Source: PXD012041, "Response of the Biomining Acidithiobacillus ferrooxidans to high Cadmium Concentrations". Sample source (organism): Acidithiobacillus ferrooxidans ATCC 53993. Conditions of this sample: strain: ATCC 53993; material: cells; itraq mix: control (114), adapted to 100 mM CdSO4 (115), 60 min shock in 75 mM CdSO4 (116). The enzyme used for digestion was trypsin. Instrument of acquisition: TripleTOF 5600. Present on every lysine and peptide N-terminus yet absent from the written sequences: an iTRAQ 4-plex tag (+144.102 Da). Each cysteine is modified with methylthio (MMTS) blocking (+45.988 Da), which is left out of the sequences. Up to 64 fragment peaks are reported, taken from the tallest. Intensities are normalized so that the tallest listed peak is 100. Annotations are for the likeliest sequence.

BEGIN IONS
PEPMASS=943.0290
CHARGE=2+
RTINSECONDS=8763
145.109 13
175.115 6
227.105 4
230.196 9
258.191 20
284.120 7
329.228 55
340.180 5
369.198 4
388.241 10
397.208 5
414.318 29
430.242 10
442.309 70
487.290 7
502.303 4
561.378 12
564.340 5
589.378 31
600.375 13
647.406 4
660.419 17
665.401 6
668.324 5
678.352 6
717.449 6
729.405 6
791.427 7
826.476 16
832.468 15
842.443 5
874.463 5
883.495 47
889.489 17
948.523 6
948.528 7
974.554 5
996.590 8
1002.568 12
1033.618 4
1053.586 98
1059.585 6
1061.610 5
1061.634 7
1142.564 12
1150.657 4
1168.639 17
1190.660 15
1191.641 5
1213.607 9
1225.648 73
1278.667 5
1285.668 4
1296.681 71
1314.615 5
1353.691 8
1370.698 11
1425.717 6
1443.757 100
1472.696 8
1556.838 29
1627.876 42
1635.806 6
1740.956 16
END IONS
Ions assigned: 487.29 y(5)+, 600.38 y(6)+ +I, 826.48 y(8)+ +PE, 883.50 y(9)+ +G, 996.59 y(10)+ +I, 1053.59 y(11)+ +G, 1168.64 y(12)+ +D, 1225.65 y(13)+ +G, 1296.68 y(14)+ +A, 1443.76 y(15)+ +F, 1556.84 y(16)+ +I, 1627.88 y(17)+ +A, 258.19 b(1)+ +I, 329.23 b(2)+ +A, 442.31 b(3)+ +I, 589.38 b(4)+ +F, 660.42 b(5)+ +A, 717.45 b(6)+ +G, 832.47 b(7)+ +D, 889.49 b(8)+ +G, 1002.57 b(9)+ +I, 1059.59 b(10)+ +G, 1285.67 b(12)+ +PE, 1278.67 y(14)-H2O+, 230.20 a(1)+, 414.32 a(3)+, 284.12 GPE internal, 397.21 IGPE internal, 145.11 intact tag
Proposed sequence: IAIFAGDGIGPEIVAAAR
P(correct): 0.99
Chemical formula: C83[13C]3H141N22[15N]O24
Calculated mass: 1884.0591 Da
Precursor mass error: -8.3 ppm
Intensity explained: 78%
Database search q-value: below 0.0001
Species: Acidithiobacillus ferrooxidans
Observed mass: 1884.043 Da
Order not shown by the fragments: P11-E12, V14-R18